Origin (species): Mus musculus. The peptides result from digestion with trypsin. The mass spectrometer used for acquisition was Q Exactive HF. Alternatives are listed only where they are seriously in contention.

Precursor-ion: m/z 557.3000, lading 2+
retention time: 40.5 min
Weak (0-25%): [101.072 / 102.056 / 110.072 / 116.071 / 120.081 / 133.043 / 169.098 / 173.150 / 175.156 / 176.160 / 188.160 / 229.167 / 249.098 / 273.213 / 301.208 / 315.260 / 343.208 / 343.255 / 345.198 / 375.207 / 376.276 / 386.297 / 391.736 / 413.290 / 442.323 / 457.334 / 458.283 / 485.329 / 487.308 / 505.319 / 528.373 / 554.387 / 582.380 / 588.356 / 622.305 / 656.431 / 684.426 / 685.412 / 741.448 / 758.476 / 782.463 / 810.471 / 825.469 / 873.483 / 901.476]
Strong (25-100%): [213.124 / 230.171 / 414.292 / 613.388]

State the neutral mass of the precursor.
1112.585 Da [(m/z − 1.00728) × 2].

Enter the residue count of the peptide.
It has 10 residues.

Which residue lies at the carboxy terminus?
Proline, P.

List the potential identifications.
(tmt)-IAAAGAGC(cam)PP - 99%

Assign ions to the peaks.
y1 at 116.071, imm(C(cam)) at 133.043, y2 at 213.124, intact tag at 230.171, a1 at 315.260, b1 at 343.255, a2 at 386.297, b2 at 414.292, a3 at 457.334, b3 at 485.329, b5 at 613.388, a6 at 656.431, b6 at 684.426, b7 at 741.448, a8 at 873.483, b8 at 901.476